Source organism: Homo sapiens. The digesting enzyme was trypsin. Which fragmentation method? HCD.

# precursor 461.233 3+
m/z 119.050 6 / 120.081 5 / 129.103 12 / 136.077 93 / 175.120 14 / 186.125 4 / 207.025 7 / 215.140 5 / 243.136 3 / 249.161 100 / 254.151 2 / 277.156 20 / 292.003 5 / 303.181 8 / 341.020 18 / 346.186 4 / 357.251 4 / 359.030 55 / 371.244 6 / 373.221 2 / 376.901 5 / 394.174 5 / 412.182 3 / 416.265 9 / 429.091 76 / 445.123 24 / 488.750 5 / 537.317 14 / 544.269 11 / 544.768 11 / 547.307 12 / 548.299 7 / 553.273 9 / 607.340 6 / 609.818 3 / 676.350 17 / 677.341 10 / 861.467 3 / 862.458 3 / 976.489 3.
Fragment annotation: {"y1": 175.120, "y2": 303.181, "y3": 416.265, "y4": 547.307, "y5": 676.350, "y7": 861.467, "y8": 976.489, "y8++": 488.750, "y9++": 553.273, "y10++": 609.818, "b2": 277.156, "y9-H2O++": 544.269, "a2": 249.161, "internal-GK": 186.125, "internal-LE-CO": 215.140, "internal-LE": 243.136, "immonium Y": 136.077, "y9-H2O++ isotope": 544.768}
Candidates, best first:
1. YLEN(deam)GKEMLQR (confident, 99%)
Formula: C59H96N16O20S
Matched intensity: 54%
Source protein: HLA class I histocompatibility antigen, alpha chain G (HLA-G, P17693)
Observed mass: 1380.677 Da
Residues the ladder does not order: G5-K6